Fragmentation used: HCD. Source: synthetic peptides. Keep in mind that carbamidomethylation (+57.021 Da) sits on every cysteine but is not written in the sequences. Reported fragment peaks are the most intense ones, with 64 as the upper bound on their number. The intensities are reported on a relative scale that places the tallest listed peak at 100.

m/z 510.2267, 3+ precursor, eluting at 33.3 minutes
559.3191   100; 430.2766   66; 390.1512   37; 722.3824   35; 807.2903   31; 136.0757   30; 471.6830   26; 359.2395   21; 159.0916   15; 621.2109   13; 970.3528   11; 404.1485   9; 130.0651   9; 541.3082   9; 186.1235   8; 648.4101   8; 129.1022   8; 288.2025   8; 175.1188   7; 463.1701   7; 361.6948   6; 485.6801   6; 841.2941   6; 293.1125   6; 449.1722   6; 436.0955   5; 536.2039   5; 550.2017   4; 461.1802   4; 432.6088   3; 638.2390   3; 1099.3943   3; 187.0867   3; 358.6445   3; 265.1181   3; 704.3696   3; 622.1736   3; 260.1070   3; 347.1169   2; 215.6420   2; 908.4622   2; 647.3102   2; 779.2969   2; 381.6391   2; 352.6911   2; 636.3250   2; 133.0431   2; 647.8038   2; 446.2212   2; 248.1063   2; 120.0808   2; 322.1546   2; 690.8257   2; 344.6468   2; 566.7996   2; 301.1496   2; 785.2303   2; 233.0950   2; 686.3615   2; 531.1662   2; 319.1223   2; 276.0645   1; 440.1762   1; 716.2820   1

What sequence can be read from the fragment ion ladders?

The precursor's neutral mass is 1527.658 Da, given m/z 510.2267 and charge 3+.

y series, read from the C-terminus, starting from water plus a proton (19.018):
y1 175.1188: +156.1010 = R
y2 288.2025: +113.0837 = L/I
y3 359.2395: +71.0370 = A
y4 430.2766: +71.0371 = A
y5 559.3191: +129.0425 = E
y6 722.3824: +163.0633 = Y
y7 908.4622: +186.0798 = W
From the end of the y ladder to the whole peptide (MH+): 620.20 = a stretch of undetermined residues

Here is the b series, read from the N-terminus and starting from a proton (1.007):
b2 186.1235: +185.1162 = a mass that would fit G + K
b3 301.1496: +115.0261 = D
b4 461.1802: +160.0306 = C(+57.02)
b5 621.2109: +160.0307 = C(+57.02)
b6 807.2903: +186.0794 = W
b7 970.3528: +163.0625 = Y
b8 1099.3943: +129.0415 = E

From these steps alone: <185.1162>DCCWYEAALR. L is written for L/I.

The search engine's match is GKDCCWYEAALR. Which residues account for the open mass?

The gap of 185.1162 is GK, calculated 185.116.
Calculated mass 1527.660 Da; observed 1527.658 Da.

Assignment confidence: 99%
Peak assignments:
Imm-C(cam) 133.0431
Imm-Y 136.0757
Imm-W 159.0916
y1 175.1188
b2 186.1235
y4(2+) 215.6420
internal-YE-28 265.1181
internal-DC 276.0645
y2 288.2025
internal-YE 293.1125
b3 301.1496
internal-CW-28 319.1223
internal-CW 347.1169
y6-18(2+) 352.6911
y3 359.2395
y6(2+) 361.6948
b6(2+) 404.1485
y4 430.2766
internal-DCC 436.0955
y7-17(2+) 446.2212
b4 461.1802
b7(2+) 485.6801
y5-18 541.3082
b8(2+) 550.2017
y5 559.3191
b5 621.2109
internal-DCCW 622.1736
y6-18 704.3696
y6 722.3824
a6 779.2969
b6 807.2903
y7 908.4622
b7 970.3528
b8 1099.3943